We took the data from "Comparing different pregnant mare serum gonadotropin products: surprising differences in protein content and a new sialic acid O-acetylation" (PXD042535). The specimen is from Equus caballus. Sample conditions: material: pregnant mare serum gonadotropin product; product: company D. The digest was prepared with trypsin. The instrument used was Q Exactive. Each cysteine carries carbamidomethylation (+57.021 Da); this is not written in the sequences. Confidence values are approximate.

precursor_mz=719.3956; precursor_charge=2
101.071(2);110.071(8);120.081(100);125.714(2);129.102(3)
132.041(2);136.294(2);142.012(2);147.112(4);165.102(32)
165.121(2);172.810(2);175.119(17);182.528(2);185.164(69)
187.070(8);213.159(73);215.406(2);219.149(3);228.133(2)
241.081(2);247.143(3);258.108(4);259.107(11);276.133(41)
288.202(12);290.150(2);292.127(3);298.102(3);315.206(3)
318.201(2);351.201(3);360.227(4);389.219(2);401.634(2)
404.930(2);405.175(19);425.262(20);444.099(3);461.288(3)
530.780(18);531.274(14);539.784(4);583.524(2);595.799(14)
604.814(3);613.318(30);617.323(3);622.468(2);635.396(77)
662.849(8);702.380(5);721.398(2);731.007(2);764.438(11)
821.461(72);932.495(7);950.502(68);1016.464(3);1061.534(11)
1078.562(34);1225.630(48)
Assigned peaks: imm Q 101.07, imm H 110.07, imm F 120.08, y1 175.12, a2 185.16, int. EG 187.07, b2 213.16, int. VF-28 219.15, int. VF 247.14, int. QE 258.11, int. FQ 276.13, y2 288.20, b3 360.23, int. FQE 405.18, y3 425.26, int. PIHL 461.29, y9-18^2 530.78, y9-17^2 531.27, y9^2 539.78, y10^2 613.32, b5 617.32, y5 635.40, y11^2 662.85, y6 764.44, y7 821.46, y8-18 932.50, y8 950.50, y9-17 1061.53, y9 1078.56, y10 1225.63
Plausible peptides:
1. LVFQEGEPIHLR (near certain)
Modified residues: none
Calculated monoisotopic mass: 1436.7776 Da
Precursor mass error: -0.7 ppm
Backbone bonds with an ion: 10 of 11
Stretches of unproven order: P8-I9